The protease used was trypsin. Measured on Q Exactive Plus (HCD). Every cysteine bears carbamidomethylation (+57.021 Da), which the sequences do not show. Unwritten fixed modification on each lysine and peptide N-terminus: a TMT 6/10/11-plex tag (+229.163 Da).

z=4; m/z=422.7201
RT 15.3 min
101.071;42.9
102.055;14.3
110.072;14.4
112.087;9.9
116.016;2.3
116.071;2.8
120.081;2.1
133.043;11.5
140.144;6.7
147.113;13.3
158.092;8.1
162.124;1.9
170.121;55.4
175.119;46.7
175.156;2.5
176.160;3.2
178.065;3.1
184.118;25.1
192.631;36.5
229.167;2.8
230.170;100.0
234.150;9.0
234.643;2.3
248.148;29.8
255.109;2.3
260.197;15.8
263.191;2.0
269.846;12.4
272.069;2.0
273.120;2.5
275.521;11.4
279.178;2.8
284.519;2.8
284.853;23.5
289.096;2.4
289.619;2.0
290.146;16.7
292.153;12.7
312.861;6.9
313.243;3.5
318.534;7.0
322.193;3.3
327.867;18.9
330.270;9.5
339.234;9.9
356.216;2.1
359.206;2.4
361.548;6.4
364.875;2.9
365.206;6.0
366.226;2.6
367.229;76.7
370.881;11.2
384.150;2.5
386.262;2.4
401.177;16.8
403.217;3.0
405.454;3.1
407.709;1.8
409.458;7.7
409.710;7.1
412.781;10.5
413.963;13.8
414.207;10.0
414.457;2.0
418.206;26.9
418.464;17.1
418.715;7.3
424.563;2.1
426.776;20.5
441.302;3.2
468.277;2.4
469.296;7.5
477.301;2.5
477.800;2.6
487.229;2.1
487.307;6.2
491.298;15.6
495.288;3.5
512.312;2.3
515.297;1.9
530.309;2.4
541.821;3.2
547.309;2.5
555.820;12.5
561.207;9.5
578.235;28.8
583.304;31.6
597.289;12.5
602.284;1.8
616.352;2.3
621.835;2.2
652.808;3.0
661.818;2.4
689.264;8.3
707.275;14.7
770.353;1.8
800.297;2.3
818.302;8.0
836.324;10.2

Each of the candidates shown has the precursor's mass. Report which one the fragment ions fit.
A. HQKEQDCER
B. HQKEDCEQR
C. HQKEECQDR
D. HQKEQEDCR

Option C, HQKEECQDR. The matched b and y ions number 12 for A, 12 for B, 18 for C and 12 for D.

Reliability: near certain
Marked peaks: [(101.071, "immonium Q"), (102.055, "immonium E"), (110.072, "immonium H"), (112.087, "immonium R-NH3"), (133.043, "immonium C(cam)"), (158.092, "y1-NH3"), (175.119, "y1"), (184.118, "b1²⁺"), (230.170, "tag ion"), (248.148, "b2²⁺"), (273.120, "y2-NH3"), (284.853, "b3³⁺"), (289.096, "int CQ"), (289.619, "y4²⁺"), (290.146, "y2"), (327.867, "b4³⁺"), (339.234, "a1"), (367.229, "b1"), (370.881, "b5³⁺"), (401.177, "y3-NH3"), (418.206, "y3"), (418.464, "parent-NH3⁴⁺"), (418.715, "parent-NH3⁴⁺ M+1"), (426.776, "b3²⁺"), (469.296, "int KE-H2O"), (487.307, "int KE"), (491.298, "b4²⁺"), (495.288, "b2"), (547.309, "b5-NH3²⁺"), (555.820, "b5²⁺"), (561.207, "y4-NH3"), (578.235, "y4"), (597.289, "y7²⁺"), (616.352, "int KEE"), (652.808, "y8-NH3²⁺"), (689.264, "y5-H2O"), (707.275, "y5"), (818.302, "y6-H2O"), (836.324, "y6")]